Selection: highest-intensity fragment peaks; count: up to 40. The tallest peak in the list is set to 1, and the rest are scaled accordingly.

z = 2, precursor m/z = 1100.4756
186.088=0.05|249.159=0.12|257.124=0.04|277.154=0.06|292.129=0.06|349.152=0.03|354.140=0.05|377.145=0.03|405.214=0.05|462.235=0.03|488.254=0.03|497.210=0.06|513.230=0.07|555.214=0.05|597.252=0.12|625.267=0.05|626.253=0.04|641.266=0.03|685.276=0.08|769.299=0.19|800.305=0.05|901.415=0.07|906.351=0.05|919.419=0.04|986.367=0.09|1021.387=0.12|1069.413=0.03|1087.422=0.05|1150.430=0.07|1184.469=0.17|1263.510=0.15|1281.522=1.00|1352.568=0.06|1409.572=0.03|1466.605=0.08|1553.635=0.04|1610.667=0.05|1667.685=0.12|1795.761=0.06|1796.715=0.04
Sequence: LYQGAGGSGGAPPTGEDGDHDEL (99%)
Modifications: none
Theoretical neutral mass: 2198.9352 Da
Intensity explained: 77%
Taxon: Dreissena polymorpha
Precursor neutral mass: 2198.937 Da
Stretches of unproven order: L1-Y2, G15-E16, G18-D19, H20-L23
Peak assignments: y4 = 513.230; y6 = 685.276; y7 = 800.305; y9 = 986.367; y10 = 1087.422; y11 = 1184.469; y12 = 1281.522; y12²⁺ = 641.266; y13 = 1352.568; y14 = 1409.572; y15 = 1466.605; y16 = 1553.635; y17 = 1610.667; y18 = 1667.685; b2 = 277.154; b3 = 405.214; b4 = 462.235; b11 = 919.419; y10-H2O = 1069.413; y12-H2O = 1263.510; b11-H2O = 901.415; a2 = 249.159; internal-QG = 186.088; internal-QGA = 257.124; internal-YQ = 292.129; internal-YQG = 349.152; internal-PPTGED = 597.252

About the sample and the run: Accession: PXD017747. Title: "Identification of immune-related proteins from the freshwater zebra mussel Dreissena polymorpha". The sample originates from Dreissena polymorpha. Enzyme: trypsin. Data acquired on Q Exactive HF.